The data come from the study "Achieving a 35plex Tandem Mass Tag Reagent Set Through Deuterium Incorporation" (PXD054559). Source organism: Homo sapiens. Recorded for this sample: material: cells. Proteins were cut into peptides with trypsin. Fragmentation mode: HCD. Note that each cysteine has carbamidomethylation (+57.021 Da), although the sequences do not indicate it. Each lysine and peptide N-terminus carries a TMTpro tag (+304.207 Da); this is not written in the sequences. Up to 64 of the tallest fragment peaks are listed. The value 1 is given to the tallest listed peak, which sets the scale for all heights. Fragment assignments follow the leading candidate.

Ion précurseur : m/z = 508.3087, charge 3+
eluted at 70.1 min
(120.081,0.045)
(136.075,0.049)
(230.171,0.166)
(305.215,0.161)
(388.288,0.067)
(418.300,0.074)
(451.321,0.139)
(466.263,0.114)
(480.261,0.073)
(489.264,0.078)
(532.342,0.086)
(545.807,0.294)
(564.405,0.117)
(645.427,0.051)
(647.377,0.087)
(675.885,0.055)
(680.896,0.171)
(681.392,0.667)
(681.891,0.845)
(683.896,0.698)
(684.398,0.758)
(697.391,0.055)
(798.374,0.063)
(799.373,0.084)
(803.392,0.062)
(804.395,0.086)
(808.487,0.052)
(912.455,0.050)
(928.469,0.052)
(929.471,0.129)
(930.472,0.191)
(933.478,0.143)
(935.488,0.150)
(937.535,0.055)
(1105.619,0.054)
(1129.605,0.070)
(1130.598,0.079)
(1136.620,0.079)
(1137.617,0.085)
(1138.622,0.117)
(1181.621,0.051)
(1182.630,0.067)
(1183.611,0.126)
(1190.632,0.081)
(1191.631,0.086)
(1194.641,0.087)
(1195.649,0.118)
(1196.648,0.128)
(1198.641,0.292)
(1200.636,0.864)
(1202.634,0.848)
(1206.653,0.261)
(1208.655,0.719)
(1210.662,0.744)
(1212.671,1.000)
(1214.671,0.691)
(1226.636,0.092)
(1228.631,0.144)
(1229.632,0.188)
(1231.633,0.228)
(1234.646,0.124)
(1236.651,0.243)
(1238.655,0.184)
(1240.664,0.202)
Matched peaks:
  451.32 y(1)
  564.41 y(2)
  1105.62 y(6)
  418.30 b(1)
  532.34 b(2)
  645.43 b(3)
  808.49 b(4)
  136.08 imm(Y)
  305.22 whole tag
Plausible peptides:
1. LNLYELK and a sodium ion in place of a proton (+21.982 Da), position not fixed by the fragments - tentative